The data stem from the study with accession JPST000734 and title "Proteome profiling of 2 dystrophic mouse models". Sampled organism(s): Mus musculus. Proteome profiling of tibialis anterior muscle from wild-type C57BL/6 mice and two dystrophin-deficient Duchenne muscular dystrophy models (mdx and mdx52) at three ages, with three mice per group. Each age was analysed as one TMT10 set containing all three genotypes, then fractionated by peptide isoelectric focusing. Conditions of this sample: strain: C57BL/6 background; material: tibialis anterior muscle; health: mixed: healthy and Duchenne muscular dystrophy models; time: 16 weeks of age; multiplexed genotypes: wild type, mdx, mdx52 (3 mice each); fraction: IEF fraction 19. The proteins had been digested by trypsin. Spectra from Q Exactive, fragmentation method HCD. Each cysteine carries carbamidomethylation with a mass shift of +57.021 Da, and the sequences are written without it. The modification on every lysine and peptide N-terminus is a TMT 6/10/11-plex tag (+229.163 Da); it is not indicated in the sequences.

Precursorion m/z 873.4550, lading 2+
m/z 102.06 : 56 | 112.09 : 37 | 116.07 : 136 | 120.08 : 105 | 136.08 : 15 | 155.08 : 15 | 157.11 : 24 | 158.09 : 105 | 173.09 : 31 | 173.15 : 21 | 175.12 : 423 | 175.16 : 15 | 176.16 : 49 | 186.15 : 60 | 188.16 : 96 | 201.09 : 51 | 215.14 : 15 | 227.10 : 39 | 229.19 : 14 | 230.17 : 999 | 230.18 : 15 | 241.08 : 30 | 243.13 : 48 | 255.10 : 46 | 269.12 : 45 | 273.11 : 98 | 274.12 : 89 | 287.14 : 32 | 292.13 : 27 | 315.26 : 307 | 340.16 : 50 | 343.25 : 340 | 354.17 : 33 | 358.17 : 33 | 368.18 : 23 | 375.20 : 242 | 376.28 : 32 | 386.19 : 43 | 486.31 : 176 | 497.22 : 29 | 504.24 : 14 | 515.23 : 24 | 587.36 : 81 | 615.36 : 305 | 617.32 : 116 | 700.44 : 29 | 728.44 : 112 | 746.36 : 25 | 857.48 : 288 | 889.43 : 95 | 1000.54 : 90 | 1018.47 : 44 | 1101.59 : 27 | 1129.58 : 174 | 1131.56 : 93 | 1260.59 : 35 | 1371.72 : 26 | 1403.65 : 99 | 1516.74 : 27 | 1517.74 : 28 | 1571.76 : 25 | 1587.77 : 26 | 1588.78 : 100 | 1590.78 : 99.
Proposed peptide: IE[+14.0157]ELEE[+14.0157]EIEAER
Probability correct: 45%
Competing matches: IE[+14.0157]ELEE[+14.0157]ELEAER, probability 45%
Peaks accounted for, assuming the first: 102.06: immonium E | 112.09: immonium R-NH3 | 157.11: y1-H2O | 158.09: y1-NH3 | 173.09: int EA-CO | 175.12: y1 | 201.09: int EA | 215.14: int EL-CO | 230.17: whole tag | 243.13: int EL | 255.10: int E[+14.0157]E-H2O | 273.11: int E[+14.0157]E | 287.14: y2-NH3 | 315.26: a1 | 343.25: b1 | 358.17: y3-NH3 | 368.18: int E[+14.0157]EL-H2O | 375.20: y3 | 386.19: int E[+14.0157]EL | 486.31: b2 | 504.24: y4 | 515.23: int E[+14.0157]ELE | 587.36: a3 | 615.36: b3 | 617.32: y5 | 700.44: a4 | 728.44: b4 | 746.36: y6 | 857.48: b5 | 889.43: y7 | 1000.54: b6 | 1018.47: y8 | 1101.59: a7 | 1129.58: b7 | 1131.56: y9 | 1260.59: y10 | 1371.72: b9 | 1403.65: y11